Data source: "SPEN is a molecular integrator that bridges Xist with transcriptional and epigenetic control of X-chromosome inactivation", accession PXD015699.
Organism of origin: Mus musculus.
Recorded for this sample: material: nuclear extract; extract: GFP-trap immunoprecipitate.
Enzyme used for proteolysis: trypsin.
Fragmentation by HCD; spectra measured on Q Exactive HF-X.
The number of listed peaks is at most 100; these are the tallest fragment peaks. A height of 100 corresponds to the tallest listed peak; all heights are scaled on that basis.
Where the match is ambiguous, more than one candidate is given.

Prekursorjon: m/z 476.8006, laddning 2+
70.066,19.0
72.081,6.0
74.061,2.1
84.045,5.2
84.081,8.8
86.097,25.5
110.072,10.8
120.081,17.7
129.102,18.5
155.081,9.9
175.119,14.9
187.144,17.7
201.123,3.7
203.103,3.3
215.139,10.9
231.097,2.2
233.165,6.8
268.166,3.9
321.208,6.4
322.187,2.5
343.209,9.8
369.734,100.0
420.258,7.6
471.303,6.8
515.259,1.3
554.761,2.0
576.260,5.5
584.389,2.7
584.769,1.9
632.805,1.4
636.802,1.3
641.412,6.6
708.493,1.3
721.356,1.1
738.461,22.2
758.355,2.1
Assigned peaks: 70.066 imm P, 74.061 imm T, 84.081 imm K-17, 86.097 imm L/I, 155.081 PG internal, 175.119 y(1), 187.144 a(2), 215.139 b(2), 268.166 PGI internal, 321.208 y(6)^2, 343.209 y(3), 369.734 y(7)^2, 420.258 y(8)^2, 471.303 y(4), 584.389 y(5), 641.412 y(6), 738.461 y(7)
Peptide: LTPGIKPAR - 99%
Molecular formula: C43H77N13O11; Calculated mass: 951.5866 Da; Precursor mass error: +0.1 ppm; Cleavages seen: 7 of 8; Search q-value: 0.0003; Protein: MAX gene-associated protein (Mga, A2AWL7); Order not fixed by the main ion series: P7-A8